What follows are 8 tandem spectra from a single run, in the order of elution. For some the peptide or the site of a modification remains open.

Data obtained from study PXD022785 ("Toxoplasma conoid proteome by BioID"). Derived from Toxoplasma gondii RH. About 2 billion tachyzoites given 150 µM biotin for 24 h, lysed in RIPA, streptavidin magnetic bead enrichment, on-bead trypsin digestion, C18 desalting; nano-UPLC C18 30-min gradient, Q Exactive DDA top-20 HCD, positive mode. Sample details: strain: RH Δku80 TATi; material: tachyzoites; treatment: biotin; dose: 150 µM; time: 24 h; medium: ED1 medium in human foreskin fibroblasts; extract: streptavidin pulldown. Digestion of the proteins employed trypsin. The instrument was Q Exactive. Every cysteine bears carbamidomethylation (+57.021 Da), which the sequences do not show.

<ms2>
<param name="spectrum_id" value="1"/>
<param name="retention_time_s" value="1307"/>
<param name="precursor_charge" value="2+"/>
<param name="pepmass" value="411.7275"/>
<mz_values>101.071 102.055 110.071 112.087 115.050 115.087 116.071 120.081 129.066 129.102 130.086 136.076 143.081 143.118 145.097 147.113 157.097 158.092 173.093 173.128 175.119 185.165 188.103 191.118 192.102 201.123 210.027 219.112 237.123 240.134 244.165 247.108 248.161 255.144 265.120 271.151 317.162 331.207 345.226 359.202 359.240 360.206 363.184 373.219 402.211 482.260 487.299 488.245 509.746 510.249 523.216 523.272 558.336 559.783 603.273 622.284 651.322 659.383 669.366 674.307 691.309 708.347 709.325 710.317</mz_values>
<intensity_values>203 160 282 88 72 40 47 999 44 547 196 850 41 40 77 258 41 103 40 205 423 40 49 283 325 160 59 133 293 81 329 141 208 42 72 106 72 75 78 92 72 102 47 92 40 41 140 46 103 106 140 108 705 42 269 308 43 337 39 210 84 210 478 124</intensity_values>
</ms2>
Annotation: {"y1 +R": 175.119, "y3 +AL": 359.240, "y4 +Q": 487.299, "y5 +A": 558.336, "y6 +T": 659.383, "b2 +YT": 265.120, "y1-NH3": 158.092, "b2-H2O": 247.108, "a2": 237.123, "immonium Q": 101.071, "immonium R-NH3": 112.087, "immonium Y": 136.076}
Ranked matches:
- YTAQALR - strong, 90%
Monoisotopic mass: 821.4396 Da

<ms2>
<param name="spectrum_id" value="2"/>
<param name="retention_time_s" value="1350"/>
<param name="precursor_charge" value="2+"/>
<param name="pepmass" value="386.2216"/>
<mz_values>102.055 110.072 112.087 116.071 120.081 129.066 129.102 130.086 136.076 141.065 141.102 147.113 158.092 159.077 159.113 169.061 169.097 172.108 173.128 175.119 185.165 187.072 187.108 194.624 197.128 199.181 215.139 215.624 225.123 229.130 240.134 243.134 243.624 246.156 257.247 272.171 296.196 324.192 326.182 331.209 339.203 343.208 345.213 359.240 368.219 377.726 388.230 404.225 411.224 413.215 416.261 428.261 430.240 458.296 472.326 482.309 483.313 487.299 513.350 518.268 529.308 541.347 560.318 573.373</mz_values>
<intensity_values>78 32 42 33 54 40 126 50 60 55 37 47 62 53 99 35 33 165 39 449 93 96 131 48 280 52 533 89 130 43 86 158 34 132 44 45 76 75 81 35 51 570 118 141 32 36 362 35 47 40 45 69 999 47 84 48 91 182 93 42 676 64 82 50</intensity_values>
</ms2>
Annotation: {"y1 +R": 175.119, "y2 +A": 246.156, "y3 +P": 343.208, "y4 +S": 430.240, "y4++": 215.624, "y5 +V": 529.308, "b2 +EL": 243.134, "y1-NH3": 158.092, "y2-NH3": 229.130, "y3-NH3": 326.182, "y4-NH3": 413.215, "b2-H2O": 225.123, "b3-H2O": 324.192, "b4-H2O": 411.224, "a1": 102.055, "a2": 215.139, "int. PA-CO": 141.102, "int. VS-CO": 159.113, "int. PA": 169.097, "int. VS": 187.108, "immonium R-NH3": 112.087}
Ranked matches:
- ELVSPAR - strong, 95%
Monoisotopic mass: 770.4287 Da; Source protein: Proteophosphoglycan PPG1 (BN1205_054455, V4YNX0); Protein's organism: Toxoplasma gondii

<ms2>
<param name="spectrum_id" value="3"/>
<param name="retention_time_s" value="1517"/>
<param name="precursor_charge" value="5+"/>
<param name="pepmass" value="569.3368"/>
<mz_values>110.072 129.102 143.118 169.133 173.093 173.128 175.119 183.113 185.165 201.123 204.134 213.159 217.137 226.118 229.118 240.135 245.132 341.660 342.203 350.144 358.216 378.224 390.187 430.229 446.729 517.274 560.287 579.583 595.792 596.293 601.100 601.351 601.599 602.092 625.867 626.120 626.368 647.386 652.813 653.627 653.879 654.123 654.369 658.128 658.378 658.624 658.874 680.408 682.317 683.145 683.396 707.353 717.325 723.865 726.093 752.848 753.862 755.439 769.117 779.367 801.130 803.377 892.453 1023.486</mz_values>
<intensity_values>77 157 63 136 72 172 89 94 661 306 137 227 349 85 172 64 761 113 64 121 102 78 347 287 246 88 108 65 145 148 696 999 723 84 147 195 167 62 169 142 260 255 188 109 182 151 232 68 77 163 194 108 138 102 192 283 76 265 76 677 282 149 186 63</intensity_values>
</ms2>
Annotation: -
Ranked matches: unidentified
Some peaks fit a peptide that may have been co-isolated: IMLPHDPEGK, 2+, precursor 568.79. Ions: y2 204.134, b2 245.132, b3 358.216, y4 430.229, y6 682.317, b6 707.353, y7 779.367, y8 892.453

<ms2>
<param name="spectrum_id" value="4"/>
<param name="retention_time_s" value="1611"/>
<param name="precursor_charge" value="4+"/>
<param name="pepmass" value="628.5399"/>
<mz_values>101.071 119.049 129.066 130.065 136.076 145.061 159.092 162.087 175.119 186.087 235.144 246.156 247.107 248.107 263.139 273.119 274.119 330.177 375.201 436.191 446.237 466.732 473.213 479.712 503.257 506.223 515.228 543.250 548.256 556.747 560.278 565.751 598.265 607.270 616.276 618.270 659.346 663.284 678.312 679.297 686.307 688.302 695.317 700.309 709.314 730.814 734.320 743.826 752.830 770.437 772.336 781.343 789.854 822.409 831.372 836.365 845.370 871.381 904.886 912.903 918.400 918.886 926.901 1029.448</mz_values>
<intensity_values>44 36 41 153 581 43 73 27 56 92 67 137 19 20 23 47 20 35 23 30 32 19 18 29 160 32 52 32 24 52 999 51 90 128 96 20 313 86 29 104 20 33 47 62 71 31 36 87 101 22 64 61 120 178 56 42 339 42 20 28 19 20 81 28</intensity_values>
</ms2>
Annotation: -
Ranked matches: no peptide assigned

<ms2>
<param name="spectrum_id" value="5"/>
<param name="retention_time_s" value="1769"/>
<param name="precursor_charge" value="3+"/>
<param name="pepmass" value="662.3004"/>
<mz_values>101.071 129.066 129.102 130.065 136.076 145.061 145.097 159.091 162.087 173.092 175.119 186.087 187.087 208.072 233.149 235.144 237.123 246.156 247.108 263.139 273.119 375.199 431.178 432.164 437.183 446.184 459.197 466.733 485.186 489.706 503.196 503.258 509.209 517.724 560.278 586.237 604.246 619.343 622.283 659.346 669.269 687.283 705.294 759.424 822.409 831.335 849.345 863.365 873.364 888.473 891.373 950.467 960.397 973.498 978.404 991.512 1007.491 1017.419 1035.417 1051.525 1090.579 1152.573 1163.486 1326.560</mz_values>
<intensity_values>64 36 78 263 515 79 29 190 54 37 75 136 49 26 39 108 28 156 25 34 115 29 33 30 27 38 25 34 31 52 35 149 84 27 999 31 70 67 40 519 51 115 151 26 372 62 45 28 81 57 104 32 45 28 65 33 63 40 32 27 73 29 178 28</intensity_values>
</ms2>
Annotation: -
Ranked matches: no reliable match

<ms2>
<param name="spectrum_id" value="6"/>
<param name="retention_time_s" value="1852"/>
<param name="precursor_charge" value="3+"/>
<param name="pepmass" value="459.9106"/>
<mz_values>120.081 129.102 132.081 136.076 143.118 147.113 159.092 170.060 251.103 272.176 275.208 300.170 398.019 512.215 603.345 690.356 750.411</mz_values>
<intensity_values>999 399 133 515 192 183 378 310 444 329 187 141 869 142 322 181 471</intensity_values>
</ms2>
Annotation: {"y1 +K": 147.113, "y2 +K": 275.208, "y5 +VND": 603.345, "y6 +F": 750.411, "b2 +WI": 300.170, "y1-H2O": 129.102, "b4-NH3": 512.215, "a2": 272.176, "immonium F": 120.081, "immonium W": 159.092}
Ranked matches:
- WINDVFVNDKK - strong, 95%
Monoisotopic mass: 1376.7089 Da

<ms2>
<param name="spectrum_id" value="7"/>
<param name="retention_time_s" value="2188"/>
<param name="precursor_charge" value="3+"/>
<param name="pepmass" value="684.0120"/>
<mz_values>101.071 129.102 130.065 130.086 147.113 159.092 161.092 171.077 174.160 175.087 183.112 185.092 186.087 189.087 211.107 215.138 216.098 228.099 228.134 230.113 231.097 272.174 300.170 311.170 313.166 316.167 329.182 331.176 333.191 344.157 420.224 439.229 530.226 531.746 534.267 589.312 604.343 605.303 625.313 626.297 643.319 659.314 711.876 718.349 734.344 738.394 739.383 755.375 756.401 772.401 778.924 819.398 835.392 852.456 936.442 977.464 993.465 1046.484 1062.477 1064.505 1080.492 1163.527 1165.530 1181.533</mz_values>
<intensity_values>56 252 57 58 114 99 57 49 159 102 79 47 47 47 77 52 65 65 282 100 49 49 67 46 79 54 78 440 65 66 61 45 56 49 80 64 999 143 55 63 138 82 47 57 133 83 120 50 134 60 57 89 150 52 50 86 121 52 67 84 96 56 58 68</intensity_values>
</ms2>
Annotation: {"y2 +PR": 272.174, "y5 +THD": 625.313, "y6 +L": 738.394, "y7++ +T": 420.224, "y14++": 711.876}
Ranked matches:
- SDVATPGVSSAAAPTLTHDPR - weak, 60%
- none of these - weak, 40%

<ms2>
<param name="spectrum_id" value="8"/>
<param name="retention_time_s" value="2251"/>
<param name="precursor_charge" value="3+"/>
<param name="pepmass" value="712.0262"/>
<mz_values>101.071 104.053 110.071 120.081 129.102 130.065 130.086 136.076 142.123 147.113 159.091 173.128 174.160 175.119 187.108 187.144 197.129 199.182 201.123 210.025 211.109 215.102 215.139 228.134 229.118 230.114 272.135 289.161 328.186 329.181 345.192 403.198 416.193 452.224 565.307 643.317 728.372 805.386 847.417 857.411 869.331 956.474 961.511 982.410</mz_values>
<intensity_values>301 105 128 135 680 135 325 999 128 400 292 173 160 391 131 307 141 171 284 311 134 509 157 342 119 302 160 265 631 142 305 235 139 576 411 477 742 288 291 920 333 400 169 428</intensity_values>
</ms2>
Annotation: -
Ranked matches: unknown